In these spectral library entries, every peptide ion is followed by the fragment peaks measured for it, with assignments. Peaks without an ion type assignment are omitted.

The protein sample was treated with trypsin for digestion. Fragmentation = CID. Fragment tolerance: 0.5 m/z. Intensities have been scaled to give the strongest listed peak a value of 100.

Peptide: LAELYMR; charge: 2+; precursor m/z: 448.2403
157.1 (10%) (a(2) or y(1)-H2O)
175.1 (5%) (y(1))
185.1 (19%) (b(2))
306.2 (10%) (y(2))
314.2 (18%) (b(3))
356.3 (4%) (y(5)²⁺)
469.2 (43%) (y(3))
470.3 (4%) (y(3) iso1)
582.3 (35%) (y(4))
583.4 (5%) (y(4) iso1)
590.3 (4%) (b(5))
711.4 (100%) (y(5))
712.4 (15%) (y(5) iso1)
721.4 (2%) (b(6))
782.4 (17%) (y(6))
783.4 (3%) (y(6) iso1)
Probability: 0.99

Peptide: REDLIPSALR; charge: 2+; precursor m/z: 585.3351
175.1 (6%) (y(1))
286.2 (7%) (b(2))
341.3 (6%) (y(3)-H2O)
342.2 (7%) (y(3)-NH3)
384.2 (17%) (b(3)-NH3)
401.2 (76%) (b(3))
402.2 (9%) (b(3) iso1)
497.2 (8%) (b(4)-NH3)
599.3 (9%) (a(5))
610.3 (11%) (b(5)-NH3)
627.3 (45%) (b(5))
628.4 (10%) (b(5) iso1)
656.3 (14%) (y(6))
769.5 (100%) (y(7))
770.5 (30%) (y(7) iso1)
793.4 (5%) (b(7)-H2O)
811.4 (7%) (b(7))
854.4 (7%) (a(8))
865.4 (7%) (b(8)-NH3)
882.4 (18%) (b(8))
883.4 (5%) (b(8) iso1)
884.5 (21%) (y(8))
885.5 (7%) (y(8) iso1)
967.5 (16%) (a(9))
978.5 (6%) (b(9)-NH3)
995.5 (24%) (b(9))
1013.6 (17%) (y(9))
1014.6 (7%) (y(9) iso1)
Probability: 0.99

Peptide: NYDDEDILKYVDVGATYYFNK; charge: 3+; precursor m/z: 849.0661
408.3 (9%) (y(3))
571.3 (19%) (y(4))
572.3 (8%) (y(4) iso1)
684.9 (9%) (b(11)²⁺)
856.3 (11%) (b(15)²⁺)
906.5 (78%) (b(16)²⁺ or y(7))
945.4 (20%) (y(8)-H2O)
963.5 (100%) (y(8))
964.5 (42%) (y(8) iso1)
979.2 (20%) (b(17)-H2O²⁺)
987.9 (15%) (b(17)²⁺)
1062.5 (18%) (y(9))
1069.5 (11%) (b(18)²⁺)
1106.6 (10%) (b(9))
1143.3 (28%) (b(19)²⁺)
1177.6 (44%) (y(10))
1178.6 (19%) (y(10) iso1)
1200.4 (17%) (b(20)²⁺)
1269.5 (15%) (b(10))
Probability: 0.99

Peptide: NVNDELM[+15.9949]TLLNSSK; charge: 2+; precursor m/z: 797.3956
321.3 (21%) (y(3))
418.3 (20%) (y(4)-NH3)
435.3 (72%) (y(4))
436.3 (12%) (y(4) iso1)
443.3 (11%) (b(4))
531.3 (12%) (y(5)-NH3)
548.3 (100%) (y(5))
549.3 (17%) (y(5) iso1)
555.3 (13%) (b(5)-NH3)
572.2 (17%) (b(5))
661.4 (40%) (y(6))
668.4 (20%) (b(6)-NH3)
815.4 (15%) (b(7)-NH3)
832.5 (22%) (b(7))
833.5 (11%) (b(7) iso1)
891.5 (18%) (y(8)-H2O)
909.5 (96%) (y(8))
910.5 (30%) (y(8) iso1)
1005.6 (11%) (y(9)-NH3)
1022.6 (91%) (y(9))
1023.5 (34%) (y(9) iso1)
1028.5 (23%) (b(9)-H2O)
1029.4 (23%) (b(9)-NH3)
1046.5 (34%) (b(9))
1047.5 (15%) (b(9) iso1)
1141.6 (13%) (b(10)-H2O)
1142.6 (18%) (b(10)-NH3)
1151.6 (32%) (y(10))
1152.6 (17%) (y(10) iso1)
1159.6 (32%) (b(10))
1160.6 (16%) (b(10) iso1)
1266.6 (41%) (y(11))
1267.6 (18%) (y(11) iso1)
1273.5 (15%) (b(11))
1274.6 (11%) (b(11) iso1)
1363.7 (15%) (y(12)-NH3)
1380.7 (93%) (y(12))
1381.6 (44%) (y(12) iso1)
Probability: 0.99

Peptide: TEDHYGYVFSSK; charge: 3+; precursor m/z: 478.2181
147.1 (8%) (y(1))
234.3 (11%) (y(2))
321.3 (13%) (y(3))
346.2 (12%) (b(3))
567.4 (23%) (y(5))
591.3 (22%) (b(10)-H2O²⁺)
601.9 (100%) (y(10)²⁺)
666.5 (30%) (y(11)²⁺)
866.3 (16%) (b(7))
Probability: 0.99

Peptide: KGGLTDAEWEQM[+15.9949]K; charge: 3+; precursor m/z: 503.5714
159.1 (8%) (imm. W)
243.2 (8%) (b(3))
322.3 (9%) (b(7)²⁺)
356.3 (14%) (b(4))
369.3 (88%) (y(5)²⁺)
377.8 (8%) (b(8)-H2O²⁺)
422.2 (30%) (y(3))
424.8 (17%) (y(6)-H2O²⁺)
533.3 (9%) (y(4)-H2O)
544.5 (29%) (b(10)²⁺)
551.2 (70%) (y(4))
552.2 (13%) (y(4) iso1)
572.3 (43%) (b(6))
643.3 (47%) (b(7))
644.3 (13%) (b(7) iso1)
682.0 (31%) (b(12)²⁺)
737.3 (100%) (y(5))
738.3 (30%) (y(5) iso1)
772.4 (78%) (b(8))
773.3 (19%) (b(8) iso1)
Probability: 0.99